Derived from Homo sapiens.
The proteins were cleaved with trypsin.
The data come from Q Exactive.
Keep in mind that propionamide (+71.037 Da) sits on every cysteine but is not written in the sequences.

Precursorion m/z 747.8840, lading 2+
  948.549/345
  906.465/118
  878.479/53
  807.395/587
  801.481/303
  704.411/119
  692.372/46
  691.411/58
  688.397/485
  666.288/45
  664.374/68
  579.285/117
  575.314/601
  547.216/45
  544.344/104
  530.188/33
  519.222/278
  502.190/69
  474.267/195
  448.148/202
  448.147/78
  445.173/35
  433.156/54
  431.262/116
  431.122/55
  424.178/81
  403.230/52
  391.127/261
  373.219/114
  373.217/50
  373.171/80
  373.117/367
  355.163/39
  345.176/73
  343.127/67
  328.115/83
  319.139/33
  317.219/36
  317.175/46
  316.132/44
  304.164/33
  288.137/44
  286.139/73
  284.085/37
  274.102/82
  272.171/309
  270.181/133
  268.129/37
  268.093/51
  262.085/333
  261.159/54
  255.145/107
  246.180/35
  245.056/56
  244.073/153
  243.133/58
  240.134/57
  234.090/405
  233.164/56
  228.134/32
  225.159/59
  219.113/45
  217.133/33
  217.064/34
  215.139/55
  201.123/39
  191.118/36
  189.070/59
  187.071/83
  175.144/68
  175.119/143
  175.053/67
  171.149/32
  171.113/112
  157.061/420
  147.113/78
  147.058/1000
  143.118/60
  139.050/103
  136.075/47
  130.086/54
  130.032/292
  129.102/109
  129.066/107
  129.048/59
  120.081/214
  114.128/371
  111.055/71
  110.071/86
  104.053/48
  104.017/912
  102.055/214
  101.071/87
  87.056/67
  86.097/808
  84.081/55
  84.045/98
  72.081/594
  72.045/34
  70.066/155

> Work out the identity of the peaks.
175.119 = y1+ +R, 272.171 = y2+ +P, 373.219 = y3+ +T, 474.267 = y4+ +T, 575.314 = y5+ +T, 688.397 = y6+ +L, 801.481 = y7+ +L, 948.549 = y8+ +F, 262.085 = b2+ +CS, 391.127 = b3+ +E, 448.148 = b4+ +G, 547.216 = b5+ +V, 255.145 = y2-NH3+, 244.073 = b2-H2O+, 373.117 = b3-H2O+, 147.058 = a1+, 234.090 = a2+, 519.222 = a5+, 187.071 = int EG, 215.139 = int LT, 233.164 = int FL-CO, 261.159 = int FL, 268.129 = int EGV-H2O, 274.102 = int SEG, 286.139 = int EGV, 304.164 = int GVF, 373.171 = int SEGV, 70.066 = imm(P), 72.081 = imm(V), 84.045 = imm(E-H2O), 86.097 = imm(L/I), 102.055 = imm(E), 120.081 = imm(F)

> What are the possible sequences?
1. CSEGVFLLTTTPR, probability 99%

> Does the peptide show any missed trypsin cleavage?
No missed sites.